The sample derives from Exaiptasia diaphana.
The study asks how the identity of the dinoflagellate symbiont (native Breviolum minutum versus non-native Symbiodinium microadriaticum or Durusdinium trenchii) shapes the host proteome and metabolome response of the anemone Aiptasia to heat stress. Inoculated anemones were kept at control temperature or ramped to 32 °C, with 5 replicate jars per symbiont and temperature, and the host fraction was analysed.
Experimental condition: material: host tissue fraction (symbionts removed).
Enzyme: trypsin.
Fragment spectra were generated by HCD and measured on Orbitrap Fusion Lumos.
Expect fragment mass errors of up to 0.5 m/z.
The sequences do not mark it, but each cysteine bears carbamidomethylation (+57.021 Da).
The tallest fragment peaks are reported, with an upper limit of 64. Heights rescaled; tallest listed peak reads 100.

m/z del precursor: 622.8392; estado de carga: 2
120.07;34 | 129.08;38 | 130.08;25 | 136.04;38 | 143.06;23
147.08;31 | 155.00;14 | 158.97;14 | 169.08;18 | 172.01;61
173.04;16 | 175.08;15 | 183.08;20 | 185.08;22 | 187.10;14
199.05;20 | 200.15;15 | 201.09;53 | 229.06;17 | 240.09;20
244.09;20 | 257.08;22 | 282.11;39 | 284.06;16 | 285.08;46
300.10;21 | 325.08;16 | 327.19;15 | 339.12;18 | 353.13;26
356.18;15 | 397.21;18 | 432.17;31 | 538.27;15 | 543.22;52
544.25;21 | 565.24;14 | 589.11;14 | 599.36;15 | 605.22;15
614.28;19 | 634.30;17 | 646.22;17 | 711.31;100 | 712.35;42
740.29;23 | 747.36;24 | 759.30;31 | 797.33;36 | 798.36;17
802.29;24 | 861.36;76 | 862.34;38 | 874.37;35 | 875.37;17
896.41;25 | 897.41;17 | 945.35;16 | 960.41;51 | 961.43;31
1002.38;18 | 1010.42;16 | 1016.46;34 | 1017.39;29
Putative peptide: EVAAYPAPWLK
Match probability: 0.99
Formula: C61H89N13O15
Theoretical neutral mass: 1243.6601 Da
Error: +3.0 ppm
Matched intensity: 37%
Protein match: glycine dehydrogenase (aminomethyl-transferring) (A0A913YKH8)
Residues: 712-722
Protein's organism: Exaiptasia diaphana
Residues the ladder does not order: E1-V2, P8-L10
Identified fragments: y(1) (147.08); y(4) (543.22); y(5) (614.28); y(6) (711.31); y(6) 2+ (356.18); y(7) (874.37); y(8) (945.35); y(9) (1016.46); b(2) (229.06); b(3) (300.10); y(1)-H2O (129.08); b(3)-H2O (282.11); b(4)-H2O (353.13); a(2) (201.09); Y immonium (136.04); W immonium (158.97); y(4) iso1 (544.25); y(6) iso1 (712.35); y(7) iso1 (875.37)